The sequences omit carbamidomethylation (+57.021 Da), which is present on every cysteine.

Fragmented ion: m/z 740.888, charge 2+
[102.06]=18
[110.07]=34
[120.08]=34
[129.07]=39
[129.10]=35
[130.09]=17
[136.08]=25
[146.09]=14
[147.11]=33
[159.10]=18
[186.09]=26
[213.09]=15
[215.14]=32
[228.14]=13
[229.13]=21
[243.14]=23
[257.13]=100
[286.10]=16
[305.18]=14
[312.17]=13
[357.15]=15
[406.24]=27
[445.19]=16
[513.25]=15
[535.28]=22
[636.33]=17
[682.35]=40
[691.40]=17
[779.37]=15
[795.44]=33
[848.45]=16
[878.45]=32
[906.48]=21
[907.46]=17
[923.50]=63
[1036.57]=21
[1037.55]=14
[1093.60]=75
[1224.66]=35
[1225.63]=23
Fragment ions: y(1) at 147.11, y(3) at 305.18, y(4) at 406.24, y(5) at 535.28, y(6) at 682.35, y(7) at 795.44, y(8) at 923.50, y(9) at 1036.57, y(10) at 1093.60, y(11) at 1224.66, b(2) at 129.07, b(3) at 257.13, b(5) at 445.19, y(1)-H2O at 129.10, y(1)-NH3 at 130.09, y(8)-NH3 at 906.48, a(3) at 229.13, internal GQ at 186.09, imm. E at 102.06, imm. F at 120.08
Rank 1: AGQMGIQLFETSAK (confidence 0.99)
Mods: none; Chemical formula: C64H105N17O21S; Share of listed intensity explained: 64%; Bonds covered: 11 of 13; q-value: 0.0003; From protein: Ras-related protein Rab-35 (RAB35, Q15286); Residues: 139-152; Protein's organism: Homo sapiens; Observed mass: 1479.761 Da; Peptide ends: one end was not made by the enzyme; Residues the ladder does not order: A1-G2, S12-A13

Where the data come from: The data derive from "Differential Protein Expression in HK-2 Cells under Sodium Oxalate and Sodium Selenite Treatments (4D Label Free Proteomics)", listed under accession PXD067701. Species of origin: Homo sapiens. Sample conditions: strain: HK-2; material: cells; treatment: sodium oxalate. Protease: trypsin. Data were collected with HCD fragmentation on Q Exactive.